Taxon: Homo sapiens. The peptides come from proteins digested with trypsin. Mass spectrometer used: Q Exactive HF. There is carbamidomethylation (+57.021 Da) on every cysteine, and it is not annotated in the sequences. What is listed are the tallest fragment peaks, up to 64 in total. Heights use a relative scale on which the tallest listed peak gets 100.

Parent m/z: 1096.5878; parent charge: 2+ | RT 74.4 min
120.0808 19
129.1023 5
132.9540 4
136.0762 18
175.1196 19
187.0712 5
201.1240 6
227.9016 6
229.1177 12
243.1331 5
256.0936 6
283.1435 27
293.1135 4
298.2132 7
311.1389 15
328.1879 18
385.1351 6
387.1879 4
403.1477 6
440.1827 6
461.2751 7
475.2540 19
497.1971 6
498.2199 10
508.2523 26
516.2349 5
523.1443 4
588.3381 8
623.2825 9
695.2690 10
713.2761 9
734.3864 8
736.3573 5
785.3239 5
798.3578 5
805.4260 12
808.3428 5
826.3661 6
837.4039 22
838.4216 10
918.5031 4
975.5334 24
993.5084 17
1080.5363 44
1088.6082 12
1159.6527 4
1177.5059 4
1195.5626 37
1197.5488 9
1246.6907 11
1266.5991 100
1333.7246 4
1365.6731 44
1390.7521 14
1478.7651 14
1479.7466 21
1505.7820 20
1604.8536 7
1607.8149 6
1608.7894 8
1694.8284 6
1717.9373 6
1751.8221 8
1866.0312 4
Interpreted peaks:
175.12 y1
734.39 y6
805.43 y7
918.50 y8
975.53 y9
1088.61 y10
1159.65 y11
1246.69 y12
1333.72 y13
1390.75 y14
1505.78 y15
1604.85 y16
1717.94 y17
229.12 b2
328.19 b3
475.25 b4
588.34 b5
201.12 a2
120.08 imm(F)
Candidate: DIVFLVDGSSALGLANFNAIR (prob. 0.99)
Modifications: none; Theoretical neutral mass: 2191.1637 Da; Mass error: -1.2 ppm; Share of listed intensity explained: 28%; Backbone bonds with an ion: 15 of 20; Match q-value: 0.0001; Protein: Collagen alpha-3(VI) chain (COL6A3, P12111); Location: 445-465; Neutral mass: 2191.161 Da; Residues the ladder does not order: D1-I2, N16-I20
Likely also present: FYEGSELVADSGVTIDTTMR (2+, m/z 1096.01): b2 311.14, b3 440.18, y4 508.25, y5 623.28, b6 713.28, b7 826.37, y9 993.51, y10 1080.54, y11 1195.56, y12 1266.60, y13 1365.67, y16 1694.83